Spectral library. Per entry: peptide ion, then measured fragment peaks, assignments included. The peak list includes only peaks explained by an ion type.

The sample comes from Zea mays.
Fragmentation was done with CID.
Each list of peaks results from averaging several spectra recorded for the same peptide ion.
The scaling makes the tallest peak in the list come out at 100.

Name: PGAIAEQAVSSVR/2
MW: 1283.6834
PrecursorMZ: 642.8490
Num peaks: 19
311.200 16 a(4)
312.207 6 a(4) iso1
314.164 6 internal-IAE
339.197 32 b(4)
448.244 14 y(4)
547.311 19 y(5)
548.306 9 y(5) iso1
618.346 43 y(6)
633.833 4 precursor-H2O++
639.344 8 a(7)
667.331 15 b(7)
738.365 7 b(8)
746.404 58 y(7)
875.447 45 y(8)
946.480 100 y(9)
1059.560 15 y(10)
1130.590 13 y(11)
1131.594 15 y(11) iso1
1187.621 30 y(12)
Estimated confidence: very strong